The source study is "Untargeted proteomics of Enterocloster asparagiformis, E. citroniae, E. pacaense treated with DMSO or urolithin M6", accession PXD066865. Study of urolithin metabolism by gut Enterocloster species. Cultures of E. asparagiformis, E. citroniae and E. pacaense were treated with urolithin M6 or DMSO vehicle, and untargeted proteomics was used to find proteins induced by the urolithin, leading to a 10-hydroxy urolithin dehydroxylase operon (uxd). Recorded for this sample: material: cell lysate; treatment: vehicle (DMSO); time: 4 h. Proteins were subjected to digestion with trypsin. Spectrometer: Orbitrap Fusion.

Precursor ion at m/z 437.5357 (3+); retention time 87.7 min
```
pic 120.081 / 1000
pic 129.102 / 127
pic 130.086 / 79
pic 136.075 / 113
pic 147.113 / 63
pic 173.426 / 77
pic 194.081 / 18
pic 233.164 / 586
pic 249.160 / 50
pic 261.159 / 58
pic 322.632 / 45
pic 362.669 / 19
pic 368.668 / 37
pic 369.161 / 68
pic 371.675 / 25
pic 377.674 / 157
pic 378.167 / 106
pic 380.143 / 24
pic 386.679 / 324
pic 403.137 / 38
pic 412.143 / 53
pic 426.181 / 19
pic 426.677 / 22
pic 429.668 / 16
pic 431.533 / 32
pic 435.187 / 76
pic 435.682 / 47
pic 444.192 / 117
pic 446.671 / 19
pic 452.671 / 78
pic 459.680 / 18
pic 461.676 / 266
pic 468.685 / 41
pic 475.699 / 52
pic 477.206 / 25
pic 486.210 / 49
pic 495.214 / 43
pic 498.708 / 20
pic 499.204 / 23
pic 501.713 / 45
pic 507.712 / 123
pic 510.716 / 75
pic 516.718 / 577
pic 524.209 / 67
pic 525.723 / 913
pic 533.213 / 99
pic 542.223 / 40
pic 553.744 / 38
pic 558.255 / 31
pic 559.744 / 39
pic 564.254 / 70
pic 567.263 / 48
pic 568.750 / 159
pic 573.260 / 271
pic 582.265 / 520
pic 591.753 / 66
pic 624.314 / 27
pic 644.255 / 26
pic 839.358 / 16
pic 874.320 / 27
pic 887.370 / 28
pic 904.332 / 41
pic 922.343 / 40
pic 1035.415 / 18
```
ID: unknown